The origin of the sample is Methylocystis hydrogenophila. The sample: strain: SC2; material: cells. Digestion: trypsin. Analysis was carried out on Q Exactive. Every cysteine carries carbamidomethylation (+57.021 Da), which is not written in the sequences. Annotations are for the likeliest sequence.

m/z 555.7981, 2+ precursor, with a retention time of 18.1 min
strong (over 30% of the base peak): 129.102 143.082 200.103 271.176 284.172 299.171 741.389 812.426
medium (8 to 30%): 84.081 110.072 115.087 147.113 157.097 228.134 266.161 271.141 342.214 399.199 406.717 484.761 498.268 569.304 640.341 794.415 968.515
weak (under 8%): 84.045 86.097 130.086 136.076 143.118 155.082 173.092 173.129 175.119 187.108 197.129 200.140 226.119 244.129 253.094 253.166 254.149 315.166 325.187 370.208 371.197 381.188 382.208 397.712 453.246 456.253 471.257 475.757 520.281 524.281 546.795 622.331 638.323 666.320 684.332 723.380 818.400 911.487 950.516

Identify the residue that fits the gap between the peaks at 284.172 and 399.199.
Here the gap is 115.027, a match for aspartate (D) with its residue mass of 115.027.

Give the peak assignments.
y1: 147.113
y2: 284.172
y3: 399.199
y4: 498.268
y5: 569.304
y6: 640.341
y7: 741.389
y7++: 371.197
y8: 812.426
y8++: 406.717
y9: 911.487
y9++: 456.253
y10: 968.515
y10++: 484.761
y11++: 520.281
b2: 143.082
b3: 200.103
b4: 299.171
b5: 370.208
b6: 471.257
y1-H2O: 129.102
y1-NH3: 130.086
y2-H2O: 266.161
y3-H2O: 381.188
y6-H2O: 622.331
y7-H2O: 723.380
y8-H2O: 794.415
y8-H2O++: 397.712
y10-H2O++: 475.757
b6-H2O: 453.246
b7-H2O: 524.281
a2: 115.087
a4: 271.176
a5: 342.214
p-H2O++: 546.795
internal AT-H2O: 155.082
internal GV: 157.097
internal AT: 173.092
internal ATA-H2O: 226.119
internal AGV: 228.134
internal ATA: 244.129
internal DH: 253.094
internal ATAA: 315.166
immonium K-NH3: 84.081
immonium H: 110.072

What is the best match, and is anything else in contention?
* AAGVATAAVDHK: confident

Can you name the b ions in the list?
b2, b3, b4, b5 and b6.